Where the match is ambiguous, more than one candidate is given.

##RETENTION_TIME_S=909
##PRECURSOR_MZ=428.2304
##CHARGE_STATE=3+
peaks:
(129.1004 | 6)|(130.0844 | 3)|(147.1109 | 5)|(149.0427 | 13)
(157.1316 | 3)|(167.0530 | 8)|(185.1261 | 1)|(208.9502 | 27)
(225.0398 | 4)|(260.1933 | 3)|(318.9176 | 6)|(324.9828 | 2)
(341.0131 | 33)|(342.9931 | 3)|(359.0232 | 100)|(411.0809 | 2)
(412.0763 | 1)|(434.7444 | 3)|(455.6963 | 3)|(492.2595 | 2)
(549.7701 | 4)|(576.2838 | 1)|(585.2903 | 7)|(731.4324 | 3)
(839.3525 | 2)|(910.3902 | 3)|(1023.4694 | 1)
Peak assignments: {"147.1109": "y1", "260.1933": "y2", "731.4324": "y6", "434.7444": "y7²⁺", "492.2595": "y8²⁺", "549.7701": "y9²⁺", "585.2903": "y10²⁺", "185.1261": "b2", "1023.4694": "b9", "129.1004": "y1-H2O", "130.0844": "y1-NH3", "576.2838": "y10-H2O²⁺", "157.1316": "a2"}
Candidate: IADDHSRVELK - probable
Modified residues: none
Calculated mass: 1281.6677 Da
Precursor mass error: +1.3 ppm
Backbone bonds with an ion: 7 of 10
Measured neutral mass: 1281.669 Da
Residues the ladder does not order: S6-E9

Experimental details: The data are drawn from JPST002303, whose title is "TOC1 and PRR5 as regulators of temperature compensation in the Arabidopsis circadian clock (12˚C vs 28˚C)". Sample origin: Arabidopsis thaliana. The study asks how the Arabidopsis circadian clock keeps a period near 24 h across ambient temperatures, focusing on the clock proteins TOC1 and PRR5 and their temperature-dependent degradation by the E3 ligase LKP2. These proteomics runs compare plants at 12 °C and 28 °C. enzyme=trypsin. The spectra come from Orbitrap Exploris 480, and fragmentation was by HCD.